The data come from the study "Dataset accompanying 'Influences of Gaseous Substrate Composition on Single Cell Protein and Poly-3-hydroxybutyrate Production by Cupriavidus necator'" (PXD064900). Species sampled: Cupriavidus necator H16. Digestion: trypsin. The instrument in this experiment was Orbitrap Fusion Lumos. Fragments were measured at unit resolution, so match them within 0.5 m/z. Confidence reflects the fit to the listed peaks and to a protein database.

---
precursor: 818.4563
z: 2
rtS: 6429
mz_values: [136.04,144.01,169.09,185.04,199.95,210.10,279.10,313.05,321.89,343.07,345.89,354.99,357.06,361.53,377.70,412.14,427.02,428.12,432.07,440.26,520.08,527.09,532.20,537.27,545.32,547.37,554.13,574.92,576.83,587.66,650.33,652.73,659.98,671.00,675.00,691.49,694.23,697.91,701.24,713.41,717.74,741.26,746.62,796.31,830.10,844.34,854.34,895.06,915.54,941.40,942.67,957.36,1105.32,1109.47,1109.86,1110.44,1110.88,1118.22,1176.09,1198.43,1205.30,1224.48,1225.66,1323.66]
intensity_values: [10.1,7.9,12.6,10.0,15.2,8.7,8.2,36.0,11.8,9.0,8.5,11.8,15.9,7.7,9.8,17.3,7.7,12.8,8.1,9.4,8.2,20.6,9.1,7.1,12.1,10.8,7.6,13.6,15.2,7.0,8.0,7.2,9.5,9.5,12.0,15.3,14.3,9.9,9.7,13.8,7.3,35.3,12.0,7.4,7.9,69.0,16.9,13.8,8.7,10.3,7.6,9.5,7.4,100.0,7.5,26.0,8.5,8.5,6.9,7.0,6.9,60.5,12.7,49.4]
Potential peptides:
* LAQVDPASLPVIEGAR: confident
PTMs: none
Formula: C72H122N20O23
Precursor error: -0.7 ppm
Share of listed intensity explained: 40%
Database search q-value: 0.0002
Protein match: 2-Keto-4-pentenoate hydratase/2-oxohepta-3-ene-1,7-dioic acid hydratase (H16_A0072, Q0KFJ7)
Organism: Cupriavidus necator
Measured neutral mass: 1634.898 Da
Residues whose order the peaks leave open: L1-A2, P6-A7, P10-I12, E13-R16
Peak labels: 185.04 -> b2; 313.05 -> b3; 412.14 -> b4; 428.12 -> y8^2; 432.07 -> y4; 527.09 -> b5; 741.26 -> y7; 854.34 -> y8; 941.40 -> y9; 1109.47 -> y11; 1224.48 -> y12; 1225.66 -> y12 M+1; 1323.66 -> y13